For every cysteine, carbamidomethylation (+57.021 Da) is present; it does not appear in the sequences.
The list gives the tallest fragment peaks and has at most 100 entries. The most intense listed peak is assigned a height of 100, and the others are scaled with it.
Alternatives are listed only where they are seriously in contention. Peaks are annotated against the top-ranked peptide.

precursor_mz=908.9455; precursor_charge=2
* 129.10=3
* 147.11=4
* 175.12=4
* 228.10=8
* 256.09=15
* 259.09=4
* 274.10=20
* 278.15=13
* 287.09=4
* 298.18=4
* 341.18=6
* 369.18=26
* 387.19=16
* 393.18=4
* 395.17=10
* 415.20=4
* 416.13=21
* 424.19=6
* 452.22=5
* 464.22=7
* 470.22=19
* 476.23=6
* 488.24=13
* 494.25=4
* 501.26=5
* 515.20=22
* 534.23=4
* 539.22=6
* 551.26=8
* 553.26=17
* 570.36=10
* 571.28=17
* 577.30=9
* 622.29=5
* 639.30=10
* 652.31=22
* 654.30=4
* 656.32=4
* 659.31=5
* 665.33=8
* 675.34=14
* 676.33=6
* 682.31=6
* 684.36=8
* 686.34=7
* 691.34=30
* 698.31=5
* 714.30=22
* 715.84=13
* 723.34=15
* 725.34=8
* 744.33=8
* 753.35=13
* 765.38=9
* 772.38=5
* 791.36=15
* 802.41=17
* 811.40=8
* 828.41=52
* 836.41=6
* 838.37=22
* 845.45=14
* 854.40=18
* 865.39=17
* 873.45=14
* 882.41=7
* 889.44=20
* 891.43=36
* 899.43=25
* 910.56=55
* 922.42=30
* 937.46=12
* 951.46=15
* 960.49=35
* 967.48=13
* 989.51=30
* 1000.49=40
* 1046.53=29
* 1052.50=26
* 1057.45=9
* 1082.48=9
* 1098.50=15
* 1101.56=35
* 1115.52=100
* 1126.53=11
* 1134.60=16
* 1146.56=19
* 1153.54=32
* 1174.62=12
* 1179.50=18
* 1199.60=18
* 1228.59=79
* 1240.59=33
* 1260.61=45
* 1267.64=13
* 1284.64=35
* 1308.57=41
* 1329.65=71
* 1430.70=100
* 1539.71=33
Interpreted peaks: {"y1-H2O+": 129.10, "y1+": 147.11, "b3-H2O+": 256.09, "b3+": 274.10, "y2+": 278.15, "b4-H2O+": 369.18, "b4+": 387.19, "y3+": 393.18, "y4+": 464.22, "b5-H2O+": 470.22, "b5+": 488.24, "b6-H2O+": 571.28, "y5+": 577.30, "y12-H2O++": 656.32, "y12++": 665.33, "b7-H2O+": 684.36, "y6+": 691.34, "y14++": 772.38, "y7+": 828.41, "y8-NH3+": 882.41, "y8+": 899.43, "y9+": 1000.49, "y10-NH3+": 1098.50, "y10+": 1115.52, "b11+": 1126.53, "y11+": 1228.59, "b12+": 1240.59, "y12+": 1329.65, "y13+": 1430.70, "b15+": 1539.71}
Leading candidate: (fo)-SGTLTTLDTAHNIADMK - leaning, 65%; S(fo)GTLTTLDTAHNIADMK - doubtful, 20%
The fragments leave the site open.
Protein match: Elongation factor 2, putative (BN1205_043820, B6KID3) | Taxon: Toxoplasma gondii | Measured neutral mass: 1815.876 Da

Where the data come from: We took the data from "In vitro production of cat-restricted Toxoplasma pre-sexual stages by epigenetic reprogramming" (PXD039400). Organisms in this study: Homo sapiens and Toxoplasma gondii RH. Experimental condition: strain: RH AP2XII-1 mAID / AP2XI-2 mAID; material: infected human foreskin fibroblast cells; genotype: AP2XII-1 and AP2XI-2 conditional double knockdown (auxin-inducible degron); treatment: indole-3-acetic acid (AP2 depletion); time: 48 h; medium: DMEM with 10% fetal bovine serum. The proteins underwent trypsin digestion. Spectra from Q Exactive HF.